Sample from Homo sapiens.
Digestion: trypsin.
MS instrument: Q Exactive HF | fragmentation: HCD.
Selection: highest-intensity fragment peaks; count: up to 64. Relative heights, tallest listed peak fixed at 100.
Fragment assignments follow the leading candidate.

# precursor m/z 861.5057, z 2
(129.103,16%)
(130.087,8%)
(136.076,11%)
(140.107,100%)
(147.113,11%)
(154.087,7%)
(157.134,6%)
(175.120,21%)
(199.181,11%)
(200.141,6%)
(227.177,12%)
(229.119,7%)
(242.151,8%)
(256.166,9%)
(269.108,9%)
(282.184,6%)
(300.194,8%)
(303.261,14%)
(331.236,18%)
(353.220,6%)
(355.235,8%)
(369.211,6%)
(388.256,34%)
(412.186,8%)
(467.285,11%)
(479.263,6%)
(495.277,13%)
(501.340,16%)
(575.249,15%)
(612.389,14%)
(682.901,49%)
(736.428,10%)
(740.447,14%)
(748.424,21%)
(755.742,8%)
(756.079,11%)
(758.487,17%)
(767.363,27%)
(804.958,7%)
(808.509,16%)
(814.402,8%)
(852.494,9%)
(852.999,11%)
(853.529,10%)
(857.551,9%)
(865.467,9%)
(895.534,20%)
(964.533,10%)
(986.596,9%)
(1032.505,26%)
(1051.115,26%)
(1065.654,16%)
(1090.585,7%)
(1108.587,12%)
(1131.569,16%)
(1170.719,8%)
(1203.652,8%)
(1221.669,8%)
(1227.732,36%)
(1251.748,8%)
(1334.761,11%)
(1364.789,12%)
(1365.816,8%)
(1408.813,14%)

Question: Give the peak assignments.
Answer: {"129.103": "y1-H2O", "130.087": "y1-NH3", "147.113": "y1", "199.181": "a2", "227.177": "b2", "229.119": "EV internal", "242.151": "GK(+56.03) internal", "269.108": "MH internal", "331.236": "y2", "355.235": "IGK(+56.03) internal", "388.256": "y3", "467.285": "a4", "495.277": "b4", "501.340": "y4", "682.901": "y12++", "736.428": "b6", "748.424": "y13++", "758.487": "y7", "804.958": "y14++", "852.494": "parent-H2O++", "852.999": "parent-NH3++", "857.551": "y8", "865.467": "b7", "964.533": "b8", "986.596": "y9", "1090.585": "b10-H2O", "1108.587": "b10", "1170.719": "y10", "1203.652": "b11-H2O", "1221.669": "b11", "1227.732": "y11", "1334.761": "b12", "1364.789": "y12"}

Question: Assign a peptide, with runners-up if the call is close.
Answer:
* LLMHGK(+56.03)EVGSIIGK(+56.03)K	90%

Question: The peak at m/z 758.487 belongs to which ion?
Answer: The peak at m/z 758.487 is assigned to y7, which represents the last 7 residues (GSIIGKK), charge 1+.